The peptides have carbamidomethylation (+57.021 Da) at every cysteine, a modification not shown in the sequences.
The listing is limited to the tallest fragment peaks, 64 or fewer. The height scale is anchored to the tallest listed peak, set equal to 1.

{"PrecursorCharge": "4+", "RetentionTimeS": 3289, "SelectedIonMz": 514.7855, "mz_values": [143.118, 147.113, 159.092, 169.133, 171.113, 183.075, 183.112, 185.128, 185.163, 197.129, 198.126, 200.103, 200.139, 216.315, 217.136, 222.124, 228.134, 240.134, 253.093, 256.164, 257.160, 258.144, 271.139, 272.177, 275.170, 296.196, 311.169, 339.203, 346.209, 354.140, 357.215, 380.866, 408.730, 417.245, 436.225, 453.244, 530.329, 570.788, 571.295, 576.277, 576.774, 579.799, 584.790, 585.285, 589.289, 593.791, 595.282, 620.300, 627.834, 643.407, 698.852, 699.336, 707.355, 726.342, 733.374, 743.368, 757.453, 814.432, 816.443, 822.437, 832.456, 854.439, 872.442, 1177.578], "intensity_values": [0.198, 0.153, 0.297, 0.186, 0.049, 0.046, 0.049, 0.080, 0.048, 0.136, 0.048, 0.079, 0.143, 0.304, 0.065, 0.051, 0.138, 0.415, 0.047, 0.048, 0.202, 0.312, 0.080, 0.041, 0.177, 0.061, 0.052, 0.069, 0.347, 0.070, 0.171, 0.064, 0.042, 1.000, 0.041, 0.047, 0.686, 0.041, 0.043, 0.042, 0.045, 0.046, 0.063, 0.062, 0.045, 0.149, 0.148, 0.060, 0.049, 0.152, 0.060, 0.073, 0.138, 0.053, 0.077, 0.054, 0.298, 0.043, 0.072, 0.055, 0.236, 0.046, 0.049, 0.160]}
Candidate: EKVNEGSKQWINIIAAQK [0.99]
Mass error: +0.8 ppm | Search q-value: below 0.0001
Ion assignments: y1+ at 147.11, y2+ at 275.17, y3+ at 346.21, y4+ at 417.25, y5+ at 530.33, y6+ at 643.41, y7+ at 757.45, b2+ at 258.14, b3+ at 357.22, b8+ at 872.44, b10++ at 593.79, b12++ at 707.36, y5-NH3++ at 257.16, b2-H2O+ at 240.13, b3-H2O+ at 339.20, b4-H2O+ at 453.24, b7-H2O+ at 726.34, b8-H2O+ at 854.44, b10-H2O++ at 584.79, b10-NH3++ at 585.29, b12-NH3++ at 698.85, int. IA at 185.13, int. AQ at 200.10, int. IN-CO at 200.14, int. IN at 228.13, int. IAA at 256.16, int. AAQ at 271.14, immonium W at 159.09

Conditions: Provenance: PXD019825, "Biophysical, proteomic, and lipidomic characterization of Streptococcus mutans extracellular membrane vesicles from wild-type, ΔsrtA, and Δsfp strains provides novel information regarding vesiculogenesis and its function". The sample was obtained from Streptococcus mutans serotype C. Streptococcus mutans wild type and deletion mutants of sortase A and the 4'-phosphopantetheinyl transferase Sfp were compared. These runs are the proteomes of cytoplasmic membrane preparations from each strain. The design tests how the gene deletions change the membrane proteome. Sample conditions: material: cytoplasmic membrane; medium: Terleckyj defined medium; genotype: sfp deletion. The enzyme used for digestion was trypsin. Mass spectrometer used: Q Exactive HF.